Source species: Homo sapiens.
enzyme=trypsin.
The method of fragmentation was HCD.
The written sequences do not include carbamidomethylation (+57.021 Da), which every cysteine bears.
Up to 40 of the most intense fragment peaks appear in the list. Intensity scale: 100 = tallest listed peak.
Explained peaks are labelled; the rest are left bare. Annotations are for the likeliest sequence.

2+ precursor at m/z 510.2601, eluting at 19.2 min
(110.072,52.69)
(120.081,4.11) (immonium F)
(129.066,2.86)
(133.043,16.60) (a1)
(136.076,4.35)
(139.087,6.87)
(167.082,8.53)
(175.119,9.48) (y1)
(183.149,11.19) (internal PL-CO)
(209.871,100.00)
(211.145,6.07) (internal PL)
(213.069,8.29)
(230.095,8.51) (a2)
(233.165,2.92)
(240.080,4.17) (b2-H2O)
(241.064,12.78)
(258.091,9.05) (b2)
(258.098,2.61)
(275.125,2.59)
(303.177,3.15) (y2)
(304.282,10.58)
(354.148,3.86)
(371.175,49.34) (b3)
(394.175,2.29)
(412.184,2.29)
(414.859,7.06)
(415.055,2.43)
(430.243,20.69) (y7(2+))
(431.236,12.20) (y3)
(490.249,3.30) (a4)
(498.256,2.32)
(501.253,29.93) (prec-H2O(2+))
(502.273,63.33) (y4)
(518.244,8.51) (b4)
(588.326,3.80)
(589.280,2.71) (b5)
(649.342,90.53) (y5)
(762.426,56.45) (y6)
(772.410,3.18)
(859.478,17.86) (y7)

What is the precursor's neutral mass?
Taking the proton mass 1.00728 off the m/z and then multiplying by 2 gives 1018.506 Da.

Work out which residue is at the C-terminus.
Arginine, R.

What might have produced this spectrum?
CPLFAQQR [99%]

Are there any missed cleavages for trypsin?
None present.

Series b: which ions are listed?
b2, b3, b4 and b5.

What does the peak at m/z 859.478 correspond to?
m/z 859.478 is labelled y7, which refers to the last 7 residues (PLFAQQR), charge 1+.